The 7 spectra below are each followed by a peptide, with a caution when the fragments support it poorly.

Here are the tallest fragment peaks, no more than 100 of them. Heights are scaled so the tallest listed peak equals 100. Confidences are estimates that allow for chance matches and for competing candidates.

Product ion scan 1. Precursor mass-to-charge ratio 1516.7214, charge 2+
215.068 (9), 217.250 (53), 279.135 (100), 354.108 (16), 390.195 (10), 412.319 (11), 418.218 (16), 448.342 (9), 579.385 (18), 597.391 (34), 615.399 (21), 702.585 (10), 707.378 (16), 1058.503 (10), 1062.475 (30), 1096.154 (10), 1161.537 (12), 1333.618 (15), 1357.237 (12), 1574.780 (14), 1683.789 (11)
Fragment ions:
- y3, 418.218
- y8, 1062.475
- y9, 1161.537
- y11, 1333.618
- y13, 1574.780
Suggested sequence: ISGN[Deamidated]LDAPEGGFDAILQTAVC[Carbamidomethyl]QDQIGWR (55%); else another sequence or form (45%)
Observed mass: 3031.428 Da

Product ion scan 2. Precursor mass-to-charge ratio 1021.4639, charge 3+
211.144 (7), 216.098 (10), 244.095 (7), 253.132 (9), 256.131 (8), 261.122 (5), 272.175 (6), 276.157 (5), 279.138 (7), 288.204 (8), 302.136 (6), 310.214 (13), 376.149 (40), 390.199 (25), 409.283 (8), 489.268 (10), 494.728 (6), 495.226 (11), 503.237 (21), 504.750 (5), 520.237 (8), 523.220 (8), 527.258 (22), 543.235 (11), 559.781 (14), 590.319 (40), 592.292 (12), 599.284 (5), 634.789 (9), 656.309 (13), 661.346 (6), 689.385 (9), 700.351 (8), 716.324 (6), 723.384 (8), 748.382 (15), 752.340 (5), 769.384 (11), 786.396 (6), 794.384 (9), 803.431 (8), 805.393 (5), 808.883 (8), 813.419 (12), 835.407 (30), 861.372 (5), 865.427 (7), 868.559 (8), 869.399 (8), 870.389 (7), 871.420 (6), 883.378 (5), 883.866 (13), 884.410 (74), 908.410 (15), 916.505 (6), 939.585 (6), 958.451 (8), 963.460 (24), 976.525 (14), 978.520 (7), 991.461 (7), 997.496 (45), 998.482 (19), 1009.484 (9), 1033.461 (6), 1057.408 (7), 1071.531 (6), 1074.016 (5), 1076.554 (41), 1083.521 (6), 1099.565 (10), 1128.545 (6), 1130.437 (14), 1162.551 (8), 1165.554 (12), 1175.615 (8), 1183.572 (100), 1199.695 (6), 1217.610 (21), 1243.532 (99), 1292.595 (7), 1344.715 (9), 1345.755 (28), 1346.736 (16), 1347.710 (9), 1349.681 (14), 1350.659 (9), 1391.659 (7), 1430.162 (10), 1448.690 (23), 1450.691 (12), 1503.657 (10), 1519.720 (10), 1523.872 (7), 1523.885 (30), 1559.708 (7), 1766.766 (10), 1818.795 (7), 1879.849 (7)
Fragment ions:
- int. ADG, 244.095
- b3, 302.136
- int. PYD, 376.149
- y4, 390.199
- int. PYDF, 523.220
- y5, 527.258
- y10^2+, 592.292
- y6, 656.309
- y7, 769.384
- b15^2+, 883.378
- y8, 884.410
- y9, 997.496
- y18-18^2+, 1083.521
- b10, 1130.437
- y10-18, 1165.554
- y10, 1183.572
- b11, 1243.532
- b13, 1503.657
Suggested sequence: SVDEGFDQHDIPYDFIWLDIEHADGK selected as M+1 (90%)
Modifications: none
Monoisotopic mass: 3060.3777 Da
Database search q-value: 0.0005
Source protein: Neutral alpha-glucosidase AB (ganabb, F1Q6Z9)
Position in protein: 404-429
Observed mass: 3061.370 Da (M+1 peak)

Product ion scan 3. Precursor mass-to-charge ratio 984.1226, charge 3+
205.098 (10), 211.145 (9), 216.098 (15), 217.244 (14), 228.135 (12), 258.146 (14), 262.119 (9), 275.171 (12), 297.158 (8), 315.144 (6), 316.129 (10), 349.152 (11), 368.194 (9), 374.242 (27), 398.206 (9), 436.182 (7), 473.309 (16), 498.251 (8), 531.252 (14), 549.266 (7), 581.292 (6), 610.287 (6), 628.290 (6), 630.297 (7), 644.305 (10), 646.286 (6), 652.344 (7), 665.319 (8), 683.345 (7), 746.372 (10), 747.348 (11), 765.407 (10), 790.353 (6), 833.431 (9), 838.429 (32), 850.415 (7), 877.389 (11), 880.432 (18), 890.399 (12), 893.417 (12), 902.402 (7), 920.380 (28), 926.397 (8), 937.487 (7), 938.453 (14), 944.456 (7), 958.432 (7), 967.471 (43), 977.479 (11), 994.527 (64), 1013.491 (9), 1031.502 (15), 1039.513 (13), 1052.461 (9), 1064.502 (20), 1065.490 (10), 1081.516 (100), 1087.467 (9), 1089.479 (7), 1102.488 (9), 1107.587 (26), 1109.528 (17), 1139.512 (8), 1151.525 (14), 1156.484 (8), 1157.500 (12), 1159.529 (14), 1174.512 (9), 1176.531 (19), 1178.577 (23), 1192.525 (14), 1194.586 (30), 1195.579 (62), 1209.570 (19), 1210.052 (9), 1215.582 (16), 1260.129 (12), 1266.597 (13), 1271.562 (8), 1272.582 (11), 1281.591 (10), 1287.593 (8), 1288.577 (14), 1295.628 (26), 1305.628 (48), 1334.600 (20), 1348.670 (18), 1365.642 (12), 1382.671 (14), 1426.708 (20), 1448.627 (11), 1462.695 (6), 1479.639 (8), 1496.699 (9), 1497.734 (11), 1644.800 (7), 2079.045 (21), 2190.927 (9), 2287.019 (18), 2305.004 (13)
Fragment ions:
- y2-17, 258.146
- y2, 275.171
- b3, 349.152
- y3, 374.242
- b4, 436.182
- y4, 473.309
- b5-18, 531.252
- b5, 549.266
- b6-17, 646.286
- y6, 765.407
- y7, 880.432
- y8, 967.471
- parent-18^3+, 977.479
- y9-17, 1064.502
- y9, 1081.516
- b11-18, 1174.512
- b11, 1192.525
- y10, 1194.586
- y10 iso1, 1195.579
- b12-18, 1287.593
- b12-17, 1288.577
- y11, 1295.628
- y12-17, 1365.642
- y12, 1382.671
- y13, 1496.699
Suggested sequence: ANYSLNTDDPTIFNSTLNSDYEVVQK selected as M+2 (40%); else ANYSLNTDDPTIFN[Deamidated]STLNSDYEVVQK selected as M+1 (35%); else ANYSLN[Deamidated]TDDPTIFNSTLNSDYEVVQK selected as M+1 (15%)
Deamidation and a 13C precursor both add about 1 Da.
Source protein: Adenosine deaminase (ada, Q6DG22)
Position in protein: 288-313
Observed mass: 2949.346 Da (M+2 peak)

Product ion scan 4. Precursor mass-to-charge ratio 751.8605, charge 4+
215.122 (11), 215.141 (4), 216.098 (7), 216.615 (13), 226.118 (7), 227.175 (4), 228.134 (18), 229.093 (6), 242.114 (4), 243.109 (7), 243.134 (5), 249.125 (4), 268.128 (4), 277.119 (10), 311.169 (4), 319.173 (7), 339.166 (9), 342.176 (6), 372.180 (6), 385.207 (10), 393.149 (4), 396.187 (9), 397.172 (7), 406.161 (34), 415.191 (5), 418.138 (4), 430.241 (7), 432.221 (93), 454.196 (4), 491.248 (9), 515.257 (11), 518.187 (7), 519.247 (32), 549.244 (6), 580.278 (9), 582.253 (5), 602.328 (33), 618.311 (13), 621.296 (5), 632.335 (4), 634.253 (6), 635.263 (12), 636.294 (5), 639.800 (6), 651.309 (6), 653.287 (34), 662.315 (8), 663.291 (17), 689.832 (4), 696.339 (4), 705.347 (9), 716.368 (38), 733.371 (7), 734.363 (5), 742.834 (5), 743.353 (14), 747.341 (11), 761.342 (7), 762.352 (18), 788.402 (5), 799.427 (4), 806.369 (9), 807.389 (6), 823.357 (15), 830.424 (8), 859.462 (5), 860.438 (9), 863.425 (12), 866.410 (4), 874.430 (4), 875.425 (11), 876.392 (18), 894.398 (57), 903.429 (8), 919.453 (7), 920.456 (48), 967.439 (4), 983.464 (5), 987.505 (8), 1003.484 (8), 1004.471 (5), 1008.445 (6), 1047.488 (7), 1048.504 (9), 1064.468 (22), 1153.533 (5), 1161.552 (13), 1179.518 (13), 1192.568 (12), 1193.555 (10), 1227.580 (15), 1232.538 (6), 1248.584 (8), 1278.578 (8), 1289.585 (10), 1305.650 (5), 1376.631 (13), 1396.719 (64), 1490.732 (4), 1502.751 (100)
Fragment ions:
- y4^2+, 216.615
- int. GPA, 226.118
- int. GAP[Oxidation], 242.114
- b3, 268.128
- y3, 319.173
- int. AP[Oxidation]GP, 339.166
- int. P[Oxidation]GPAG, 396.187
- int. PP[Oxidation]GE, 397.172
- y4-17, 415.191
- y4, 432.221
- b5, 454.196
- b7, 582.253
- y6, 602.328
- b8, 653.287
- y7, 716.368
- b10, 823.357
- y8, 863.425
- b11-18, 876.392
- b11, 894.398
- y9-17, 903.429
- y9, 920.456
- y22-17^2+, 1047.488
- y10, 1048.504
- b13, 1064.468
- y12, 1192.568
- b15, 1232.538
- b16, 1289.585
- y13, 1305.650
- y15, 1490.732
Suggested sequence: GPP[Oxidation]GEAGAP[Oxidation]GAP[Oxidation]GPAGPQGQLGSQGFNGLP[Oxidation]GSR (70%); else another sequence or form (30%)
Observed mass: 3003.413 Da

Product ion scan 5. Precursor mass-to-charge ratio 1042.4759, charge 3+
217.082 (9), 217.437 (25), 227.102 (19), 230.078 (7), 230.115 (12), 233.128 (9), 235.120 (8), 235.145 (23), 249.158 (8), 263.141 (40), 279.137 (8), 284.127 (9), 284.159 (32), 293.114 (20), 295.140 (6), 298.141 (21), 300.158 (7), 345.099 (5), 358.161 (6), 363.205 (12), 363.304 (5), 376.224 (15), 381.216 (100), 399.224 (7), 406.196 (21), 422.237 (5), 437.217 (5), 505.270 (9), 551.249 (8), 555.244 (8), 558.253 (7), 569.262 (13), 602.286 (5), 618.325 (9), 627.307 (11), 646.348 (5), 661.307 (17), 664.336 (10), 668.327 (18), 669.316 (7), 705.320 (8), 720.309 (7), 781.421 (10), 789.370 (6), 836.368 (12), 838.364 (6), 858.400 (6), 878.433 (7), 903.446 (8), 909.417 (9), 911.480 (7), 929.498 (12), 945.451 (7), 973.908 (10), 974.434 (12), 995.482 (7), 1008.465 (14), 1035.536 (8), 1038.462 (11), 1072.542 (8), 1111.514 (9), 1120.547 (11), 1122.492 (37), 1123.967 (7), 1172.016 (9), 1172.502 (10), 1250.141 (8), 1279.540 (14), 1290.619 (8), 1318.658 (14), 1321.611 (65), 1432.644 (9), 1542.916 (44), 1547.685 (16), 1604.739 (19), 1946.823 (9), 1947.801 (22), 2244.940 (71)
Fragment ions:
- a2, 235.145
- b2, 263.141
- b3, 376.224
- y10-18^2+, 551.249
- b5, 668.327
- b6, 781.421
- y8, 945.451
- y16^2+, 973.908
- y19^2+, 1122.492
- y20^2+, 1172.016
- y11, 1279.540
- y16, 1946.823
Suggested sequence: VYIYEIVPEAPYFMEC[Carbamidomethyl]SSFNSSEPHK selected as M+2 (90%)
Modifications: carbamidomethylation on C16
Monoisotopic mass: 3122.4042 Da
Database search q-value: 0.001
Source protein: Coronin-7 isoform X1 (coro7, A0AC58IY37)
Position in protein: 752-777
Observed mass: 3124.406 Da (M+2 peak)

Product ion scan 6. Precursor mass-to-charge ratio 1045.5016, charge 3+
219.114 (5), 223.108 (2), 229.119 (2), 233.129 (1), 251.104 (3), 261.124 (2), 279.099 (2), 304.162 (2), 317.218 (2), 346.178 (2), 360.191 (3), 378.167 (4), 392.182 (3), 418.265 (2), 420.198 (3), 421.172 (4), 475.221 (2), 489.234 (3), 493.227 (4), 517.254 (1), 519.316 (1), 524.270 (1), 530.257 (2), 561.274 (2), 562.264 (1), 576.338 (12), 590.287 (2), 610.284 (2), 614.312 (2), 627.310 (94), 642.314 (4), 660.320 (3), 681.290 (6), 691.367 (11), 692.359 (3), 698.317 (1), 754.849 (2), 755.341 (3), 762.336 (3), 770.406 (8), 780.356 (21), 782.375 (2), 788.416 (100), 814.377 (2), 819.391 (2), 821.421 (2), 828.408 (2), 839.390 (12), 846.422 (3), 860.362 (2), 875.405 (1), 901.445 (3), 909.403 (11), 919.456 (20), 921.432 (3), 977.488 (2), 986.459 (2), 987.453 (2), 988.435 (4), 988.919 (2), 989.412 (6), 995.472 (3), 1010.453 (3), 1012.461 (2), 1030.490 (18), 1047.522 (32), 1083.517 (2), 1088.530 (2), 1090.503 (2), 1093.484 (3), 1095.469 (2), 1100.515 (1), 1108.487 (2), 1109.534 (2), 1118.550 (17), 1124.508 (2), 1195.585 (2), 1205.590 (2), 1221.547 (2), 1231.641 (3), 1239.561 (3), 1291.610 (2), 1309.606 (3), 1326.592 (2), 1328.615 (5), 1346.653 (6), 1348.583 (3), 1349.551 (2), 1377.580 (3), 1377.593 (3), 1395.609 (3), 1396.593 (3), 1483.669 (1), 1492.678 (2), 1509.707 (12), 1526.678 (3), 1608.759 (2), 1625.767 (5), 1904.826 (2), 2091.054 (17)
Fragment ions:
- b2, 219.114
- int. VE, 229.119
- int. PY-28, 233.129
- int. YD-28, 251.104
- int. PY, 261.124
- int. YD, 279.099
- y3, 317.218
- int. PYV, 360.191
- int. VYD, 378.167
- int. YVE, 392.182
- y4, 418.265
- b4, 421.172
- int. DPYV, 475.221
- int. PYVE, 489.234
- int. YVET, 493.227
- y5, 519.316
- y10^2+, 524.270
- y6, 576.338
- int. PYVET, 590.287
- b6, 681.290
- y7, 691.367
- b7-18, 762.336
- y8-18, 770.406
- b7, 780.356
- y8, 788.416
- y9-18, 901.445
- b8, 909.403
- y9, 919.456
- b9, 1010.453
- y10-17, 1030.490
- y10, 1047.522
- b10-18, 1093.484
- y11, 1118.550
- b11-18, 1221.547
- y12, 1231.641
- b11, 1239.561
- b12, 1326.592
- y13, 1346.653
- b13-18, 1395.609
- b13-17, 1396.593
- y14-17, 1492.678
- y14, 1509.707
- b15-17, 1608.759
- b15, 1625.767
Suggested sequence: AFSDPYVETTQSSLVYDLAQMPN[Deamidated]GTTGIK (99%)
Modifications: deamidation on N23
Monoisotopic mass: 3133.4802 Da
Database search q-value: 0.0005
Source protein: Heat shock 70 kDa protein 4a (hspa4a, Q7ZU46)
Position in protein: 74-102
Observed mass: 3133.483 Da

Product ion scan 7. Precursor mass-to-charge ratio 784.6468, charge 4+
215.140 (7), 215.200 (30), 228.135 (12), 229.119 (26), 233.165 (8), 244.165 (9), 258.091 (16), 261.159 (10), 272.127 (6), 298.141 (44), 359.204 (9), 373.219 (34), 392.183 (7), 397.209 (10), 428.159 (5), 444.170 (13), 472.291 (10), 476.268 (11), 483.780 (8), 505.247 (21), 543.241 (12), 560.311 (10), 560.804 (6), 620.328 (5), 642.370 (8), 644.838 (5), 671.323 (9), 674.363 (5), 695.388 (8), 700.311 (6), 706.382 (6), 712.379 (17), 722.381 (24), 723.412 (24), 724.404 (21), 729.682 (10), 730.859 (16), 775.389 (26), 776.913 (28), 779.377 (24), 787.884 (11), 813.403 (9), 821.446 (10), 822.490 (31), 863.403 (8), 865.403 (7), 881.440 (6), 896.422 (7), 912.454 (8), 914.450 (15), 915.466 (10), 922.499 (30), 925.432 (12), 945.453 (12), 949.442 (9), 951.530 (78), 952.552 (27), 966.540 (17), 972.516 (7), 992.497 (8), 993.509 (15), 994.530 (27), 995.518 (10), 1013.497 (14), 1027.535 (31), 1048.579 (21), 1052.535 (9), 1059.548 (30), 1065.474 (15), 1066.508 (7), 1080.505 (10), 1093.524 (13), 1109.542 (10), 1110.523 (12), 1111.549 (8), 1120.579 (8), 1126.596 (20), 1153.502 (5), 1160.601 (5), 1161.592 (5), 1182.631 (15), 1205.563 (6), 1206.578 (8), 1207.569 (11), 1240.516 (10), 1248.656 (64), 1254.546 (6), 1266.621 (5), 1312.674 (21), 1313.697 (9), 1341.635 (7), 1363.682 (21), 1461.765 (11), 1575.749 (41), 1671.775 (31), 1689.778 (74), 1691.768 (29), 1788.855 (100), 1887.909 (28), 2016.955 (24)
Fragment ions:
- b2, 228.135
- int. VE, 229.119
- int. EPA, 298.141
- y3, 373.219
- int. VEPA, 397.209
- y4, 472.291
- b9^2+, 476.268
- b11^2+, 560.311
- y11^2+, 644.838
- b13^2+, 674.363
- b7-17, 706.382
- y6, 722.381
- b7, 723.412
- y13^2+, 730.859
- y14-17^2+, 779.377
- y14^2+, 787.884
- y7, 821.446
- b8, 822.490
- b18-18^2+, 915.466
- y8, 922.499
- b9, 951.530
- b10, 1048.579
- y9, 1059.548
- y10, 1160.601
- b12, 1248.656
- y15-18, 1671.775
- y15, 1689.778
- y16, 1788.855
- y17, 1887.909
- y18, 2016.955
Suggested sequence: VQGPK[Carbamidomethyl]GVVEPAEVVDNGDQTHTVSYVPTR (70%); else another sequence or form (30%)
Observed mass: 3134.558 Da

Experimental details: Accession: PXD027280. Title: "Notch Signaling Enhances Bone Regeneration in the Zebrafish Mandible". The sample is from Danio rerio. Homogenized mandible tissue protein (200 µg) digested by FASP with LysC and trypsin, C18 desalted; nanoUPLC 180 min reversed-phase gradient on Q Exactive HF, positive ESI, Top15 data-dependent HCD. Proteolysis was carried out with trypsin. The instrument in this experiment was Q Exactive HF. Processing: isotope clusters collapsed and converted to charge 1; other peaks left as measured.